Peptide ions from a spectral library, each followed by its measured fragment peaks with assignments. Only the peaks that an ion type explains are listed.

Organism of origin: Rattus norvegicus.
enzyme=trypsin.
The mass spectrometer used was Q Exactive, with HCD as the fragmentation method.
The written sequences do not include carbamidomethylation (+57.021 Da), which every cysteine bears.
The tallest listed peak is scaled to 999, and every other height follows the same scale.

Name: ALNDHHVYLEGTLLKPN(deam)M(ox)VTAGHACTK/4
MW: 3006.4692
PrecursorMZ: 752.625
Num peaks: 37
147.113 149 y1
157.134 654 a2
173.129 228 VT-CO internal
185.129 275 b2
201.123 999 VT internal
215.140 154 TL internal
228.134 231 LN internal
242.186 206 LK internal
248.162 140 y2
275.126 157 HH internal
394.196 177 b7++
408.189 302 y3
475.728 624 b8++
479.229 316 y4
532.271 208 b9++
596.792 186 b10++
597.291 205 b10++ 13C
616.283 221 y5
652.293 314 y12++
660.323 142 a6
666.820 248 b12-H2O++
673.308 633 y6
688.313 618 b6
716.339 274 y13++
744.348 644 y7
748.365 158 p-NH3++++
772.884 230 y14++
787.384 890 b7
845.391 651 y8
908.469 346 y17++
944.469 156 y9
950.442 573 b8
972.992 295 y18++
1029.516 217 y19++
1063.525 238 b9
1239.575 432 y12-CH4SO
1303.582 736 y12
Estimated confidence: probable, 90%